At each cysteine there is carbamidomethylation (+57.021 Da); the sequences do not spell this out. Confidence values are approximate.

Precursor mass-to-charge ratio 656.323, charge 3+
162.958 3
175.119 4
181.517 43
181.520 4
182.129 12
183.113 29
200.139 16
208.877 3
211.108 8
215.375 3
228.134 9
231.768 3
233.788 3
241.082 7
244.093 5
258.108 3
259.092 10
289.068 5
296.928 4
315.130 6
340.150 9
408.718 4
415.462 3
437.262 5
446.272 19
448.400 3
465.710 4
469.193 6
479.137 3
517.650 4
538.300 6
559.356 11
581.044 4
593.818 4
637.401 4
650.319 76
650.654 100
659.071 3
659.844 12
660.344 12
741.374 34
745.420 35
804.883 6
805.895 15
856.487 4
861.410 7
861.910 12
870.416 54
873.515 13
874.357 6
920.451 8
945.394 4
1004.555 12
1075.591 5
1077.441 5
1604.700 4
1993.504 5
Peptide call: QVEEYNEAMKGEIAVTR
Reliability: 0.99
Chemical formula: C83H135N23O30S; Explained intensity: 75%; Bond coverage: 11 of 16; Precursor neutral mass: 1965.947 Da
Peak labels: 175.119 (y1); 200.139 (a2); 211.108 (b2-NH3); 228.134 (b2); 241.082 (int(EE-H2O)); 244.093 (int(NE)); 259.092 (int(EE)); 315.130 (int(NEA)); 340.150 (b3-NH3); 437.262 (y8 2+); 446.272 (y4); 469.193 (b4-NH3); 538.300 (y10 2+); 559.356 (y5); 593.818 (y11-H2O 2+); 650.319 (precursor-H2O 3+); 650.654 (precursor-H2O 3+ 13C); 659.844 (y12 2+); 660.344 (y12 2+ 13C); 741.374 (y13 2+); 745.420 (y7); 805.895 (y14 2+); 856.487 (y8-NH3); 861.410 (y15-H2O 2+); 861.910 (y15-NH3 2+); 870.416 (y15 2+); 873.515 (y8); 874.357 (b7-H2O); 945.394 (b8-H2O); 1004.555 (y9); 1075.591 (y10)

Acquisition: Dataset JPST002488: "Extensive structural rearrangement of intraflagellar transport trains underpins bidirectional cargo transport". The sample was taken from Chlamydomonas reinhardtii. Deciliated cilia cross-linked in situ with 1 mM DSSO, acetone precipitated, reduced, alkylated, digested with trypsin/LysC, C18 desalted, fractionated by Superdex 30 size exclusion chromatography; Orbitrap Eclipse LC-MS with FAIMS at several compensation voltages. Experimental condition: strain: CC-4422 (dhc1b-3, mt+); genotype: dhc1b-3 temperature-sensitive dynein-2 heavy chain mutant; material: cilia; treatment: 34 °C for 10 hours, in situ DSSO cross-linking; medium: Tris-acetate-phosphate (TAP); extract: DSSO cross-linked peptides, size exclusion chromatography fraction; fraction: SEC C4. Digested with trypsin. Instrument | Orbitrap Eclipse.